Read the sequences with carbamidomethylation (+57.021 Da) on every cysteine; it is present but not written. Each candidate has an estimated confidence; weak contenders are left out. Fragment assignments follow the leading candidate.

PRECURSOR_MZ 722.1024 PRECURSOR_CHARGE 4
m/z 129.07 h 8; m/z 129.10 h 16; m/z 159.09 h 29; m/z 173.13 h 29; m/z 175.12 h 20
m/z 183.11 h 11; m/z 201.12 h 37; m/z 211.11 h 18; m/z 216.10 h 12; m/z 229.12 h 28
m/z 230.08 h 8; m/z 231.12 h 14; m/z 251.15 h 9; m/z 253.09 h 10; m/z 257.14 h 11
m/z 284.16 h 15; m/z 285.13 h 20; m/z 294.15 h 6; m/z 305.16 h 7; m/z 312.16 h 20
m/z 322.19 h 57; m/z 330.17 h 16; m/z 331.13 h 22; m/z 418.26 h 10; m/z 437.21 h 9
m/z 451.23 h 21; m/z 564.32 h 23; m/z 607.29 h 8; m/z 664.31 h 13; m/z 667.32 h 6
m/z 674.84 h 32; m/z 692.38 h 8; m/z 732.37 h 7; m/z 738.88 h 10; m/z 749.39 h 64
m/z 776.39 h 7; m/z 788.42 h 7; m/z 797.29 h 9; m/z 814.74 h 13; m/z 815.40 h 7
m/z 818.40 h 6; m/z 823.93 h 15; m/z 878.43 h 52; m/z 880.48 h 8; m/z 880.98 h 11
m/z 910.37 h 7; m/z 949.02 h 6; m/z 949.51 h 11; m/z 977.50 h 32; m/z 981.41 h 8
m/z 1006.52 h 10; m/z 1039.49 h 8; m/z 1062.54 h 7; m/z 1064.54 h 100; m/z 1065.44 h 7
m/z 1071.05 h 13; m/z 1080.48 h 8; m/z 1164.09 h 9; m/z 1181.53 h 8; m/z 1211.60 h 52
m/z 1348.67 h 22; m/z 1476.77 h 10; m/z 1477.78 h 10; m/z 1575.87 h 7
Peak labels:
* 175.12 = y1
* 322.19 = y2
* 451.23 = y3
* 564.32 = y4
* 692.38 = y5
* 749.39 = y6
* 878.43 = y7
* 977.50 = y8
* 1064.54 = y9
* 1211.60 = y10
* 1348.67 = y11
* 674.84 = y11²⁺
* 1476.77 = y12
* 738.88 = y12²⁺
* 788.42 = y13²⁺
* 823.93 = y14²⁺
* 880.48 = y15²⁺
* 949.02 = y16²⁺
* 1006.52 = y17²⁺
* 1071.05 = y18²⁺
* 1164.09 = y19²⁺
* 776.39 = y19³⁺
* 814.74 = y20³⁺
* 229.12 = b2
* 330.17 = b3
* 305.16 = y2-NH3
* 732.37 = y6-NH3
* 1062.54 = y18-NH3²⁺
* 211.11 = b2-H2O
* 312.16 = b3-H2O
* 201.12 = a2
* 216.10 = internal-TN
* 230.08 = internal-ND
* 251.15 = internal-HL
* 253.09 = internal-DH
* 257.14 = internal-HF-CO
* 285.13 = internal-HF
* 331.13 = internal-TND
* 437.21 = internal-DHLA
* 159.09 = W immonium
* 880.98 = y15²⁺ M+1
* 949.51 = y16²⁺ M+1
* 1477.78 = y12 M+1
Suggested sequence: N(+0.98)LTNDWEDHLAVKHFSVEGQLEFR
How sure: firm, 98%
PTMs: deamidation on N1
Theoretical neutral mass: 2884.3780 Da
Precursor error: +0.9 ppm
Bond coverage: 22 of 23
Protein's organism: Homo sapiens
Observed mass: 2884.380 Da

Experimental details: Taxon: Homo sapiens. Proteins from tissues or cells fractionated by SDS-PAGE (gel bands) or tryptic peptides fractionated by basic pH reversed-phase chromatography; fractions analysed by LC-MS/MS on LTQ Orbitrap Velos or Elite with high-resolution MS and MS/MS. Sample details: clinical group: histologically normal; time: fetal; material: ovary; extract: basic reversed-phase peptide fractionation; method: basic reversed-phase fractionation, LTQ Orbitrap Elite; fraction: 19. Enzyme used for proteolysis: trypsin. Fragmentation used: HCD.